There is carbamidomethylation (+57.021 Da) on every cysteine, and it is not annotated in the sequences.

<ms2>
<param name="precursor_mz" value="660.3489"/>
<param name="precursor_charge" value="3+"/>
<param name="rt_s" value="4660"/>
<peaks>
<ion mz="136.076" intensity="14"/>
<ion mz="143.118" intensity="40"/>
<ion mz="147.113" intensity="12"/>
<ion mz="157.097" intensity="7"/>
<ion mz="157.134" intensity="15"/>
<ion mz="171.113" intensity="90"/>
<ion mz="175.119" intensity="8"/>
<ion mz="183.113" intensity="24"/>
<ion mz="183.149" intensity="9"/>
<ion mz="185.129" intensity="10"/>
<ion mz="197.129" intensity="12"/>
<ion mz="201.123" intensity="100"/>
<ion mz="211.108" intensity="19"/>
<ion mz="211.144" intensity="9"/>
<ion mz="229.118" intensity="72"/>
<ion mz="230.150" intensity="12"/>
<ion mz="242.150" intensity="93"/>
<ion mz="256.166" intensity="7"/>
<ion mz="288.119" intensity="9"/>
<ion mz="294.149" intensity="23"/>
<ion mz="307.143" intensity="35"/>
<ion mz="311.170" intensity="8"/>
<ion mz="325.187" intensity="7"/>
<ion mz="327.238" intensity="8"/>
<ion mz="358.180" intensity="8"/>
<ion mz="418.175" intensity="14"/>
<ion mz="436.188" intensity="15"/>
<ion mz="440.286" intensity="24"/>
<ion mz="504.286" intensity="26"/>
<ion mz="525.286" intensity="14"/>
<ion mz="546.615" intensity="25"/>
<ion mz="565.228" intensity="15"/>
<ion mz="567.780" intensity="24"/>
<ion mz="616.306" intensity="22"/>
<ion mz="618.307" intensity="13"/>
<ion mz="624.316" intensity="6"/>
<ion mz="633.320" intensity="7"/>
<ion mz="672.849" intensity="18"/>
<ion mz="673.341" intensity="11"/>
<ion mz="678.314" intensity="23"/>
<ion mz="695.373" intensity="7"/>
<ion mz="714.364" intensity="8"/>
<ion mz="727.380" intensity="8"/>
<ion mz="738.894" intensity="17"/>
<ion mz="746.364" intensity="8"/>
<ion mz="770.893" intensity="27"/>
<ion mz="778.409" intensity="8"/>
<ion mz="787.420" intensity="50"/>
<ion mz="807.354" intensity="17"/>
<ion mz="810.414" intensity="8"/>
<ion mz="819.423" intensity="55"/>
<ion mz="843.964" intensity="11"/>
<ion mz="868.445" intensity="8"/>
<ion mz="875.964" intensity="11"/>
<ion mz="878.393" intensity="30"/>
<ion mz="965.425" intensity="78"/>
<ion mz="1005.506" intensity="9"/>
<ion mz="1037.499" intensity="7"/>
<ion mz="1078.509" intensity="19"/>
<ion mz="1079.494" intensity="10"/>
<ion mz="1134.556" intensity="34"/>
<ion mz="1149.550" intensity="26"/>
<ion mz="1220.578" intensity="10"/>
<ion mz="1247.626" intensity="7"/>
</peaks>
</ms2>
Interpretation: EVLPSGELRVEHEPIM(+15.99)K
Estimated probability: 99%
Mods: oxidation on M16 | Molecular formula: C86H143N23O28S | Theoretical neutral mass: 1978.0194 Da | Precursor error: +2.8 ppm | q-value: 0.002 | From protein: Mitochondrial import inner membrane translocase subunit Tim21 (CELE_F32A11.1, O62198) | Protein positions: 89-105 | Organism: Caenorhabditis elegans | Measured neutral mass: 1978.025 Da
Assignments: 147.113 -> y1; 201.123 -> a2; 211.108 -> b2-H2O; 229.118 -> b2; 230.150 -> y2-CH4SO; 294.149 -> y2; 358.180 -> internal-PIM(+15.99); 440.286 -> y4-CH4SO; 504.286 -> y4; 546.615 -> y14 3+; 616.306 -> y5-NH3; 727.380 -> y12 2+; 738.894 -> y13-CH4SO 2+; 770.893 -> y13 2+; 787.420 -> y14-CH4SO 2+; 810.414 -> y14-H2O 2+; 819.423 -> y14 2+; 843.964 -> y15-CH4SO 2+; 875.964 -> y15 2+
Looks chimeric with: VAALSAELEECK (2+), giving 171.113 -> b2; 242.150 -> b3; 307.143 -> y2; 436.188 -> y3; 565.228 -> y4; 678.314 -> y5; 807.354 -> y6; 878.393 -> y7; 965.425 -> y8; 1078.509 -> y9; 1149.550 -> y10; 1220.578 -> y11

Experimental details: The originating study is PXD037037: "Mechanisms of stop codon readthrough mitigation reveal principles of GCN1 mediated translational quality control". The study's record names Caenorhabditis elegans and Homo sapiens. Protein digestion was performed with trypsin. Acquisition details: instrument Q Exactive HF, fragmentation HCD.